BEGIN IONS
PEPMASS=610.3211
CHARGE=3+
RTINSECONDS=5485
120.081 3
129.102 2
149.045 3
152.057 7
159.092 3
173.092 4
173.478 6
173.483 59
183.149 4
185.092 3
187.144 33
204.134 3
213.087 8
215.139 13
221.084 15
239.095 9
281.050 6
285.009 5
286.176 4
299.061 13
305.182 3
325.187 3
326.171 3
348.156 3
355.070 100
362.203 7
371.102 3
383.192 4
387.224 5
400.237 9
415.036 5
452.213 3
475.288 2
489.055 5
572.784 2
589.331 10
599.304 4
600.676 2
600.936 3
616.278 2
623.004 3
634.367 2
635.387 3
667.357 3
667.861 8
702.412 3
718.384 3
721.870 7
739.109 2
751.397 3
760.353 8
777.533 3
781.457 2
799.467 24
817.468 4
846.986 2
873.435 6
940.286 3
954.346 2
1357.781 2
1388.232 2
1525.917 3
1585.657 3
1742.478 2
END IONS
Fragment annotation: y2+ (204.13), y3+ (305.18), y4+ (362.20), y5+ (475.29), y6+ (589.33), y7+ (702.41), y8+ (799.47), y8++ (400.24), y14++ (721.87), b2+ (215.14), b3+ (286.18), b4+ (387.22), b6+ (599.30), y1-H2O+ (129.10), y4-NH3++ (173.09), y8-H2O+ (781.46), b8-H2O+ (751.40), a2+ (187.14), int(PIN) (325.19), int(PDL) (326.17), int(PDLG) (383.19)
Sequence: TLATPDLGC[Carbamidomethyl]TPINLGTGK
Confidence: 99%
Lower-ranked matches: none close
Molecular formula: C78H133N21O27S
Calculated mass: 1827.9400 Da
Matched intensity: 31%
Bond coverage: 11 of 17
Measured neutral mass: 1827.941 Da

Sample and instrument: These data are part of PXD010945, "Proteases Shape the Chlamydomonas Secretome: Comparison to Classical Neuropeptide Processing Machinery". In terms of species, the sample is from Chlamydomonas reinhardtii. Sample conditions: material: soluble secretome of mating gametes; extract: SDS-PAGE gel slice, tryptic digest. Enzymatic digestion was performed using trypsin. Tandem mass spectra were obtained on Orbitrap Fusion by means of HCD fragmentation.